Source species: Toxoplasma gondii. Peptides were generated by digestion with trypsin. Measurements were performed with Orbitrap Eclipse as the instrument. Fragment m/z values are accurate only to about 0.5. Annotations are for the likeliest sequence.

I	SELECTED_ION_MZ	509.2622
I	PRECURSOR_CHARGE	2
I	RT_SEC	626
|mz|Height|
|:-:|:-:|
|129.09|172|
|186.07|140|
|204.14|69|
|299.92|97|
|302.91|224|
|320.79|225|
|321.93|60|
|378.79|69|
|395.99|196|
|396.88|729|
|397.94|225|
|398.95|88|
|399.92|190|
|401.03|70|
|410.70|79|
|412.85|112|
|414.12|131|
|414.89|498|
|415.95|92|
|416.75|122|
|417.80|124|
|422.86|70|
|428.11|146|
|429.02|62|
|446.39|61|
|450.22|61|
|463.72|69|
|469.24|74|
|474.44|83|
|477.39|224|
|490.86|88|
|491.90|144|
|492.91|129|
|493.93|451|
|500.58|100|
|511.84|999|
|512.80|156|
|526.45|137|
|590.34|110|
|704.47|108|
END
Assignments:
| m/z | ion |
|---|---|
| 129.09 | b2 |
| 186.07 | b3 |
| 204.14 | y2 |
| 416.75 | y8²⁺ |
| 428.11 | b5 |
| 500.58 | prec-H2O²⁺ |
| 590.34 | y6 |
| 704.47 | y7 |
Peptide matches: {"GAGKNPM[Oxidation]AAGK": "high, 90%"}
Modified residues: oxidation on M7; Formula: C41H72N14O14S; Matched intensity: 14%; Protein match: Uncharacterized protein (TGME49_315610, A0A125YNL3); Residues: 70-80; Residues whose order the peaks leave open: G1-A2, P6-A9, G10-K11